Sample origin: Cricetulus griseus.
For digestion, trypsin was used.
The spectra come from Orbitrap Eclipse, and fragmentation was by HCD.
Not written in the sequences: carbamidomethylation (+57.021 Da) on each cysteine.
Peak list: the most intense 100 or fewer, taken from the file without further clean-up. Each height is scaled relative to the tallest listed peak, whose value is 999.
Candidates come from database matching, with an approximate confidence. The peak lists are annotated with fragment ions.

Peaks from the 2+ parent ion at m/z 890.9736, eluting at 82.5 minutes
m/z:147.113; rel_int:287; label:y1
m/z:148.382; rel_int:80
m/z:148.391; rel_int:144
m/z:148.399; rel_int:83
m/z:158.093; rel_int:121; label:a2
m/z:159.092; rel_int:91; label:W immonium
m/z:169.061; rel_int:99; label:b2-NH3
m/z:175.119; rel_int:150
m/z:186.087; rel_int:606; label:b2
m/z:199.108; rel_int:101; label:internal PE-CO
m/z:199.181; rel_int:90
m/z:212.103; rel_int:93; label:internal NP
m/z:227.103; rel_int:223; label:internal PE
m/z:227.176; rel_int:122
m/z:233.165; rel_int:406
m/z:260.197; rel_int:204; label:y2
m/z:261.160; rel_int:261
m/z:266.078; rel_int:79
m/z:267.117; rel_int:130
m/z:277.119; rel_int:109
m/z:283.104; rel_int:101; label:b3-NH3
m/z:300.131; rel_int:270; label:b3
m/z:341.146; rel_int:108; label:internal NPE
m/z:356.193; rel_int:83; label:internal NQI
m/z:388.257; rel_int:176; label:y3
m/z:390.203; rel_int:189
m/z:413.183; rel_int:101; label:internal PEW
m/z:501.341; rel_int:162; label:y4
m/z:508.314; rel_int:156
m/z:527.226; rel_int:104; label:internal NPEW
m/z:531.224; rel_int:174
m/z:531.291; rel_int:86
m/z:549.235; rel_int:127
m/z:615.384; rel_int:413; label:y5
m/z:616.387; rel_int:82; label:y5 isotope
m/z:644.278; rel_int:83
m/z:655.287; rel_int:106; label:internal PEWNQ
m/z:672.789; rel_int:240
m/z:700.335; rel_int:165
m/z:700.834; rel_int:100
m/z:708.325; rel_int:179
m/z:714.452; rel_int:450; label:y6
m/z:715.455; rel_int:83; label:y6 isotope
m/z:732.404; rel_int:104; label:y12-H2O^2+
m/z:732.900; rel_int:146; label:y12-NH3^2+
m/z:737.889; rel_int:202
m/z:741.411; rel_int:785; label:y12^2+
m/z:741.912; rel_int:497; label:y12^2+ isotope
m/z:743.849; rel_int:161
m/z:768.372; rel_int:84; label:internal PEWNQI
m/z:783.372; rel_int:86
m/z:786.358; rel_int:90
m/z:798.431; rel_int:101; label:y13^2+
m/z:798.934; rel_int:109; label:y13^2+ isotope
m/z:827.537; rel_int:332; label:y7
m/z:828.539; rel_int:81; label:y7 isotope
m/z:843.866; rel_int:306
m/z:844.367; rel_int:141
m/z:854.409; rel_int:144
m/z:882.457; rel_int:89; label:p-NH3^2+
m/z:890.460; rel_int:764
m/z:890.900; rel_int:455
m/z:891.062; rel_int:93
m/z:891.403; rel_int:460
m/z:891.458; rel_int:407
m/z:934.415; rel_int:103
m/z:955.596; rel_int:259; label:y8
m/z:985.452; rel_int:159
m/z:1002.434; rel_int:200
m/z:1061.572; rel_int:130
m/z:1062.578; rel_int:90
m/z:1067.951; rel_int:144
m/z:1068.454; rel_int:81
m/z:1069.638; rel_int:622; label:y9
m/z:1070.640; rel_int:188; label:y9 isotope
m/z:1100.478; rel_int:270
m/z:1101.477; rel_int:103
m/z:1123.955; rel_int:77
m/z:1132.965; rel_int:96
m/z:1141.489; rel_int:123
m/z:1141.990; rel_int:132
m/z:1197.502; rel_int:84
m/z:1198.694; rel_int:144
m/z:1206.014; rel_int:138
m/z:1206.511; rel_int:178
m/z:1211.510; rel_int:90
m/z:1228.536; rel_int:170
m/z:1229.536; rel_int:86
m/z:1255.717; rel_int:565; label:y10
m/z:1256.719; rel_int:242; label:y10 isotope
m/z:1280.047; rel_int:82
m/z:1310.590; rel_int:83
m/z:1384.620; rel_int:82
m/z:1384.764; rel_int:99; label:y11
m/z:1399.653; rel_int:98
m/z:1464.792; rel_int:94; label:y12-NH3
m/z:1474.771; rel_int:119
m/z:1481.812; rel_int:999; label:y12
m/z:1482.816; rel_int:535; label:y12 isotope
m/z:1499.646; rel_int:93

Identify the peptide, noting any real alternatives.
NANPEWNQIVNLQIK
Chance of being right: 99%
Probably co-isolated: LFEFMHETHDGVQDMACDTFIK (3+), giving b2 261.160, b3 390.203, y4 508.314, y6 783.372, y7 854.409, b7 934.415, y8 985.452, y9 1100.478, y10 1228.536, y12 1384.620, y13 1499.646